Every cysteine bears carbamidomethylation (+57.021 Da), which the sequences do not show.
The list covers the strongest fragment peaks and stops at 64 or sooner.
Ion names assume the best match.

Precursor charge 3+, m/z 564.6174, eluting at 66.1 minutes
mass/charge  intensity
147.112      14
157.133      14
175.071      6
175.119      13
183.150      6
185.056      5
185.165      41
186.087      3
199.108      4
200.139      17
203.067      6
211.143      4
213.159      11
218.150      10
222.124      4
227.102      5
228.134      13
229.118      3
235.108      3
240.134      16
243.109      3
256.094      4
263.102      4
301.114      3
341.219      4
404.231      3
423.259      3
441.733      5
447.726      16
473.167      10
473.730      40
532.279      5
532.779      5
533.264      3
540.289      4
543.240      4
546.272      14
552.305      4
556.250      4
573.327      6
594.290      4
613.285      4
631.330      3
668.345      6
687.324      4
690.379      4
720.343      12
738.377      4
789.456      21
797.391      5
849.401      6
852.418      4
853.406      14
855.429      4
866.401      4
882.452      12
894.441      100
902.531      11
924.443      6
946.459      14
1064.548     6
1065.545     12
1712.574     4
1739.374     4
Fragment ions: 175.119: y1, 540.289: y4, 668.345: y5, 797.391: y6, 894.441: y7, 447.726: y7++, 1064.548: y9, 532.779: y9++, 213.159: b2, 185.165: a2, 243.109: internal GQG, 301.114: internal DGQ
Best candidate: VIDDGQGIPEQHLDR
Confidence: 99%
Mods: none | Formula: C71H114N22O26 | Precursor error: +1.7 ppm | Intensity explained: 35% | Protein match: histidine kinase (phoR, Q6MP47) | Measured neutral mass: 1690.830 Da | Stretches of unproven order: V1-I2, D3-Q6, G7-I8, H12-D14

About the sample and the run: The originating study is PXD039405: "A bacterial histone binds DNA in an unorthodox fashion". The sample: organism: Bdellovibrio bacteriovorus; material: cells; extract: whole cell extract; method: Q Exactive, HCD, 120 min gradient. Peptides were produced with trypsin as the protease. The peptide ions were fragmented by HCD.